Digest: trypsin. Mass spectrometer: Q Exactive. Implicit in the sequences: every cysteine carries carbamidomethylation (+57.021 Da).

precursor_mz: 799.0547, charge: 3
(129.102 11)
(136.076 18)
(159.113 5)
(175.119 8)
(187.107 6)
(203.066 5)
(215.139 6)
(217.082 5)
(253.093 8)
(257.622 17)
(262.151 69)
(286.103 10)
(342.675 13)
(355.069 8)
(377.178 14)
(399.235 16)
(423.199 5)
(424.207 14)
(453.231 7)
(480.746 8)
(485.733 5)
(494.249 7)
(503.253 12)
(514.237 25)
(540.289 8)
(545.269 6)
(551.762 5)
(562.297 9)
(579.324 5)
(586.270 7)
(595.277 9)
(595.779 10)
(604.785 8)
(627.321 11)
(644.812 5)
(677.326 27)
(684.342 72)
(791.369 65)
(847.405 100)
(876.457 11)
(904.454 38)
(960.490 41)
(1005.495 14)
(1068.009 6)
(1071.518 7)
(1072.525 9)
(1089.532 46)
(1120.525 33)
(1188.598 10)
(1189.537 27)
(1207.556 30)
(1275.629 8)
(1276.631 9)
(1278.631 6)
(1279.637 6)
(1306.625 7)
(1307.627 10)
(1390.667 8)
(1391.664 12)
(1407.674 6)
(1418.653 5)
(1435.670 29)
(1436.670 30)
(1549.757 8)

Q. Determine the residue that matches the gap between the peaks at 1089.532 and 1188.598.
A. The gap is 99.066, which matches valine (V), residue mass 99.068.

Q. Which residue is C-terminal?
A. Arginine [R].

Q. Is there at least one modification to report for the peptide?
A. No modification to report.

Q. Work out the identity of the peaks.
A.
175.119  y1
262.151  y2
377.178  y3
514.237  y4
257.622  y4^2
627.321  y5
684.342  y6
342.675  y6^2
847.405  y7
424.207  y7^2
960.490  y8
480.746  y8^2
1089.532  y9
545.269  y9^2
1188.598  y10
1275.629  y11
1390.667  y12
399.235  b3
562.297  b4
677.326  b5
791.369  b6
904.454  b7
1005.495  b8
503.253  b8^2
1120.525  b9
1207.556  b10
1306.625  b11
1435.670  b12
1071.518  y9-18
494.249  b8-18^2
551.762  b9-18^2
1189.537  b10-18
595.277  b10-18^2
644.812  b11-18^2
1418.653  b12-17
876.457  a7
1278.631  a11
1407.674  a12
159.113  internal SV-28
187.107  internal SV
203.066  internal DS
215.139  internal LT
217.082  internal TD
253.093  internal HD
423.199  internal GIHD
136.076  imm Y
595.779  b10-18^2 isotope
1276.631  y11 isotope
1279.637  a11 isotope
1307.627  b11 isotope
1391.664  y12 isotope
1436.670  b12 isotope

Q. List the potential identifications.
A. RLEYDNLTDSVEIYGIHDSR
Estimated confidence: 99%